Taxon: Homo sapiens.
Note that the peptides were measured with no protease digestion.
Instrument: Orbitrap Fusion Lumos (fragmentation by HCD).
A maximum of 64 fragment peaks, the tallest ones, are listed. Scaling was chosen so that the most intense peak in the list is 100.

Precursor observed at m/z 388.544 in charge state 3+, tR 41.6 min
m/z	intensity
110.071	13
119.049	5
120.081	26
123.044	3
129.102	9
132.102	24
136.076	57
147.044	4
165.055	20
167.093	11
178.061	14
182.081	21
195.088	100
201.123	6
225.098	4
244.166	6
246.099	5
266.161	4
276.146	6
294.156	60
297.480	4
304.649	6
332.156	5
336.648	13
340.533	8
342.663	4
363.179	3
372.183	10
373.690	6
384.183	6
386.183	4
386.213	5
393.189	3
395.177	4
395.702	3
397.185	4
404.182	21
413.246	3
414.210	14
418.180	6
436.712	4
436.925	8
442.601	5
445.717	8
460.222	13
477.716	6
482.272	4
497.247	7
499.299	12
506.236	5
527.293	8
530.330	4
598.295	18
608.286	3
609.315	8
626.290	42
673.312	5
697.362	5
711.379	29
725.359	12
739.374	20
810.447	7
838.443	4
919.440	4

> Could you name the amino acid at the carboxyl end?
Leucine or isoleucine, i.e. L/I.

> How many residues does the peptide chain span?
Length: 10 residues.

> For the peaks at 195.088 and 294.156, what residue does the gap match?
The match is valine (V): gap 99.068, residue mass 99.068.

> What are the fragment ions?
| m/z | ion |
|---|---|
| 110.07 | imm. H |
| 132.10 | y1 |
| 167.09 | a2 |
| 195.09 | b2 |
| 266.16 | a3 |
| 276.15 | b3-H2O |
| 294.16 | b3 |
| 395.70 | b7(2+) |
| 414.21 | int QRE |
| 460.22 | b8(2+) |
| 497.25 | int PDQR |
| 506.24 | b5 |
| 527.29 | int QREI |
| 530.33 | y4 |
| 626.29 | int PDQRE |
| 739.37 | int PDQREI |
| 919.44 | b8 |

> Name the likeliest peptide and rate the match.
#1 GHVPDQREII (99%)

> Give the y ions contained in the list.
y1 and y4.

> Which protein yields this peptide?
Phosphoenolpyruvate carboxykinase [GTP], mitochondrial (PCK2, Q16822), residues 238 to 247.